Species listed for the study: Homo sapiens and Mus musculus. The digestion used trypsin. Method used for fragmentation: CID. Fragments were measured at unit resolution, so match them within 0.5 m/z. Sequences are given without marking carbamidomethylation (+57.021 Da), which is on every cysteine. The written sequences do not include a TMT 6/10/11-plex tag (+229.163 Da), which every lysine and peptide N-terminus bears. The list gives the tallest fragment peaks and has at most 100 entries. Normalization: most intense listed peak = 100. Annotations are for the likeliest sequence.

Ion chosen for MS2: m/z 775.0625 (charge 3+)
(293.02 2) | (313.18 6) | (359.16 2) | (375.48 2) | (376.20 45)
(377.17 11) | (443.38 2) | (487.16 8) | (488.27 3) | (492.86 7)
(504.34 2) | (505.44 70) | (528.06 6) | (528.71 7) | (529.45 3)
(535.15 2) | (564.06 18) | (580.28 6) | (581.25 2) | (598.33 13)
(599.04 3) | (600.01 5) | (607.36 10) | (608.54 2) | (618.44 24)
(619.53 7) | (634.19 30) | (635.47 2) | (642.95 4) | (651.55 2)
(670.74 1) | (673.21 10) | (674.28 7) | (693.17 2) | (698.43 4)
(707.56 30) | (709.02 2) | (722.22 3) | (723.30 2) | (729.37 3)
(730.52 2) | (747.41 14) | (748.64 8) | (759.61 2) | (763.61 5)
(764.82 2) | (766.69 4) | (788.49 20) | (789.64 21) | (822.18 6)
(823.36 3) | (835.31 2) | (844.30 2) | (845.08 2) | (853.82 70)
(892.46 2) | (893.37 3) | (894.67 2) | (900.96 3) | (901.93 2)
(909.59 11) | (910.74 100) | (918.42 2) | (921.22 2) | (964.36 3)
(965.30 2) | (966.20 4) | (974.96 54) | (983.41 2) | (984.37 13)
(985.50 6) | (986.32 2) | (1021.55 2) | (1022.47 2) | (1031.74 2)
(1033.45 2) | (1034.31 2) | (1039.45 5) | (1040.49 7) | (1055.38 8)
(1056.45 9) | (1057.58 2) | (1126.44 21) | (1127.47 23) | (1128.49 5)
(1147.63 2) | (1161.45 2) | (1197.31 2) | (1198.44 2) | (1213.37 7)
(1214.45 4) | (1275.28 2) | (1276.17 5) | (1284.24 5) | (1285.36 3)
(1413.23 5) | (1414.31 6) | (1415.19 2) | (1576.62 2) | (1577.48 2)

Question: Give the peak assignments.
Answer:
* 376.20 = y1
* 505.44 = y2
* 618.44 = y3
* 747.41 = y4
* 910.74 = y5
* 1039.45 = y6
* 673.21 = b4
* 788.49 = b5
* 984.37 = b7
* 1055.38 = b8
* 1126.44 = b9
* 564.06 = b9^2
* 607.36 = b10^2
* 642.95 = b11^2
* 707.56 = b12^2
* 853.82 = b14^2
* 909.59 = b15^2
* 487.16 = y2-18
* 729.37 = y4-18
* 892.46 = y5-18
* 1022.47 = y6-17
* 598.33 = b10-18^2
* 377.17 = y1 iso1
* 619.53 = y3 iso1
* 730.52 = y4-18 iso1
* 985.50 = b7 iso1

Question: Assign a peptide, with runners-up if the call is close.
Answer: NDDVDPVAASAEYELEK
Probability correct: 0.99

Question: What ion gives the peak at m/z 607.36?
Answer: m/z 607.36 is assigned as b10^2, that is, the first 10 residues (NDDVDPVAAS), charge 2+.